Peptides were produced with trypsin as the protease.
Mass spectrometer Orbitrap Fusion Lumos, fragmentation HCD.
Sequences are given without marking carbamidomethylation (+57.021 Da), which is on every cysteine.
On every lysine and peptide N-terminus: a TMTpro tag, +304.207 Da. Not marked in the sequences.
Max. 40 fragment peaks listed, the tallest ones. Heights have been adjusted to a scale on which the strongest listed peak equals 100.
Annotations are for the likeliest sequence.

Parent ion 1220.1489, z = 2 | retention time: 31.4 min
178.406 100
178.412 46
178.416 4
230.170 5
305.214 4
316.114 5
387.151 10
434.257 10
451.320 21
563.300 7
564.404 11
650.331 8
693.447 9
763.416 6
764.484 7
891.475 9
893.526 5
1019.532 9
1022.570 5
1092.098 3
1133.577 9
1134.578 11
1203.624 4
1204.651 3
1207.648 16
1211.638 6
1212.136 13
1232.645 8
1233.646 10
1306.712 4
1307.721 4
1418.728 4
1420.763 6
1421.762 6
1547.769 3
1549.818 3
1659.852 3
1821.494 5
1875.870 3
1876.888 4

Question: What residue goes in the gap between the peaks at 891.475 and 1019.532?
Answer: The gap comes to 128.057. The residue that fits is glutamine (Q), residue mass 128.059.

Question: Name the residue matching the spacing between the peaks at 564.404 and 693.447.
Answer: A gap of 129.043 fits glutamate (E), residue mass 129.043.

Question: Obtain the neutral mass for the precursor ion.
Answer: M = (m/z − 1.00728) × 2 = 2438.283 Da.

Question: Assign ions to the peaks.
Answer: 451.320 [y(1)], 564.404 [y(2)], 693.447 [y(3)], 764.484 [y(4)], 893.526 [y(5)], 1022.570 [y(6)], 1207.648 [y(8)], 1306.712 [y(9)], 1420.763 [y(10)], 434.257 [b(1)], 563.300 [b(2)], 650.331 [b(3)], 763.416 [b(4)], 891.475 [b(5)], 1019.532 [b(6)], 1133.577 [b(7)], 1232.645 [b(8)], 1659.852 [y(12)-NH3], 1204.651 [a(8)], 1211.638 [p-NH3^2+], 387.151 [QEE internal], 305.214 [cleaved tag], 1134.578 [b(7) iso1], 1212.136 [p-NH3^2+ iso1], 1233.646 [b(8) iso1], 1307.721 [y(9) iso1], 1421.762 [y(10) iso1]

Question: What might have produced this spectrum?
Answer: {"EESLQQNVGQEEAEIK": "confident"}

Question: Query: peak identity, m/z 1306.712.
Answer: m/z 1306.712 is labelled y(9), which refers to the last 9 residues (VGQEEAEIK), charge 1+.

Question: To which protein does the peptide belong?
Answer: Polycomb group protein ASXL1 (ASXL1, Q8IXJ9), residues 368 to 383.

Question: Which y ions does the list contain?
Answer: y1, y2, y3, y4, y5, y6, y8, y9 and y10.

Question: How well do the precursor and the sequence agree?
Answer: By calculation the m/z is 1220.1466, which means an error of +1.9 ppm.